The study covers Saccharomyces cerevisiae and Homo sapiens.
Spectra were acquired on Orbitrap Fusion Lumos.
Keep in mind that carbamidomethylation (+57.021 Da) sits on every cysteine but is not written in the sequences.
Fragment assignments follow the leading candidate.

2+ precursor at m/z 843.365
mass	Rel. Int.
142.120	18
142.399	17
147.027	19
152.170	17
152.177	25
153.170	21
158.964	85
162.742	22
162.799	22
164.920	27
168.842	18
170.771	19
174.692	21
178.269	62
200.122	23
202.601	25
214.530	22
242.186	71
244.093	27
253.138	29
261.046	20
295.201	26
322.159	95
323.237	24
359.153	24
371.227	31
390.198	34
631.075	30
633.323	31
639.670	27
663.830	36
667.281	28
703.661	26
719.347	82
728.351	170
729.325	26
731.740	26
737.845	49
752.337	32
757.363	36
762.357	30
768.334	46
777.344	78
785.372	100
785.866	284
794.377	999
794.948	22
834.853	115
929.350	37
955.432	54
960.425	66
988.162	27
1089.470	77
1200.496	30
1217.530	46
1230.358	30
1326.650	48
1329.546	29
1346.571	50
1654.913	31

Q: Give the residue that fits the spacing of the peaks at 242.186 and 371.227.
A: Peak-to-peak difference 129.041; matches glutamate (E), residue mass 129.043.

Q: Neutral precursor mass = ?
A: 1684.715 Da. Working: subtract the proton mass 1.00728 from the m/z, then multiply by 2.

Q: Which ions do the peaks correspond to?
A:
y(3) +KEN	390.198
y(5) +KD	633.323
y(6) +E	762.357
y(7) +S(+79.97)	929.350
b(2) +LK	242.186
b(3) +E	371.227
b(6) +QEE	757.363
b(12)(2+)	777.344
y(2)-H2O	244.093
y(8)-H3PO4	960.425
y(9)-H3PO4	1089.470
y(10)-H3PO4	1217.530
y(11)-H3PO4	1346.571
y(12)-H3PO4(2+)	737.845
b(8)-H3PO4	955.432
b(11)-H3PO4	1326.650
b(11)-H3PO4(2+)	663.830
b(12)-H3PO4(2+)	728.351
b(12)-H2O(2+)	768.334
prec-H3PO4(2+)	794.377
prec-NH3(2+)	834.853

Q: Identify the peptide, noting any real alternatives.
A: LKEQEES(+79.97)EKDKEN
Chance of being right: 0.99
Competing matches: n/a